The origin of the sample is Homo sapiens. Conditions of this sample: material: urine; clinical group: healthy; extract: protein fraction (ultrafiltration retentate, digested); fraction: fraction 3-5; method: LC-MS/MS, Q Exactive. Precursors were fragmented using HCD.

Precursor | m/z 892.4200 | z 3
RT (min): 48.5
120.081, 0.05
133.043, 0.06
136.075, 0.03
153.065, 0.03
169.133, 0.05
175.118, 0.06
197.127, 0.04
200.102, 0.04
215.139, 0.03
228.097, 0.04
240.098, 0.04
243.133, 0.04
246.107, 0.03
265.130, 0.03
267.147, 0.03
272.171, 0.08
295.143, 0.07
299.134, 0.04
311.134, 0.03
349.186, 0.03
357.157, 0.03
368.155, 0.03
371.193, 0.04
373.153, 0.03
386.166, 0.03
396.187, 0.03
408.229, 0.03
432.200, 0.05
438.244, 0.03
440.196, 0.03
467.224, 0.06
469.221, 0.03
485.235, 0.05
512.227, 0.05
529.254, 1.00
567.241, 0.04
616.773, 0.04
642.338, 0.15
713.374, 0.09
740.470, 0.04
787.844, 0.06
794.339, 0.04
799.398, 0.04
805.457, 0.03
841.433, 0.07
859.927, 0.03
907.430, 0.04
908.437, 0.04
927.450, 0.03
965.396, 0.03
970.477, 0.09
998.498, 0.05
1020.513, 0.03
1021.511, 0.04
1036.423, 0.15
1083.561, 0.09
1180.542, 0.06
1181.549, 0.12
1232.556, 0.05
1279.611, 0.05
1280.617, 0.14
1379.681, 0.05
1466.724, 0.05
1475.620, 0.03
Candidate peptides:
1. FFLC[Carbamidomethyl]SM[Oxidation]YAPVC[Carbamidomethyl]TVLEQAIPPC[Carbamidomethyl]R [0.80]
2. FFLC[Carbamidomethyl]SM[Oxidation]YAPVC[Carbamidomethyl]TVLEQALPPC[Carbamidomethyl]R [0.15]
I/L variants: identical fragment masses.
Peak assignments (best match): immonium F = 120.081, immonium C(cam) = 133.043, immonium Y = 136.075, int. PV-CO = 169.133, y1 = 175.118, int. PV = 197.127, int. QA = 200.102, int. LE-CO = 215.139, int. LE = 243.133, y4^2 = 265.130, a2 = 267.147, b2 = 295.143, int. PVC[Carbamidomethyl] = 357.157, int. LEQ = 371.193, b3 = 408.229, y3 = 432.200, y4-NH3 = 512.227, y4 = 529.254, y5 = 642.338, y6 = 713.374, y7 = 841.433, b7 = 965.396, y8 = 970.477, b8 = 1036.423, y9 = 1083.561, b10 = 1232.556, b12-H2O = 1475.620